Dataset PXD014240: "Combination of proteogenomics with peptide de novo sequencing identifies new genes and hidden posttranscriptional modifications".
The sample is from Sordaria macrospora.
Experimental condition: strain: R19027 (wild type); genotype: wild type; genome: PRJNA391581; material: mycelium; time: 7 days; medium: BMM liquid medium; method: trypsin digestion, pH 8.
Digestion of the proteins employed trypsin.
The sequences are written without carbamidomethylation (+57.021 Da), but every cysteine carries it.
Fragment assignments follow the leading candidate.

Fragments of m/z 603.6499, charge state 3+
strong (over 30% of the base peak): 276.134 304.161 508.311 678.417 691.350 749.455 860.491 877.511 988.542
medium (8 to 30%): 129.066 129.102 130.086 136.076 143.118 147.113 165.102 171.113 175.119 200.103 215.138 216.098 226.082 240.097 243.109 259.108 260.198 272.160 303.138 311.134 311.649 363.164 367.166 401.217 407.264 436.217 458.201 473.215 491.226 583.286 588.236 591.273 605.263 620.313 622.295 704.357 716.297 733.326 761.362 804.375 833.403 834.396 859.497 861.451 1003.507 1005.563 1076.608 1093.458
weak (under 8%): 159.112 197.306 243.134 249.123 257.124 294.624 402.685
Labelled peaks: AG internal 129.066, y1-H2O 129.102, y1-NH3 130.086, GI-CO internal 143.118, y1 147.113, GI internal 171.113, QA internal 200.103, IT internal 215.138, QS internal 216.098, QN internal 243.109, TF internal 249.123, QQ internal 257.124, b2-NH3 259.108, y2 260.198, GIT internal 272.160, b2 276.134, b3 363.164, y3 407.264, QSQN internal 458.201, b4-H2O 473.215, b4 491.226, y4 508.311, b5-NH3 588.236, b5 605.263, y6 678.417, b6-NH3 716.297, b6 733.326, y7 749.455, y8-H2O 859.497, y8-NH3 860.491, y8 877.511, y9-NH3 988.542, y9 1005.563, y10 1076.608
Best match: FQSQNQAQQAGITFLK - almost certain
Elemental formula: C80H125N23O25
Error: +3.4 ppm
Intensity explained: 63%
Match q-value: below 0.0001
Protein's organism: Sordaria macrospora
Neutral mass: 1807.928 Da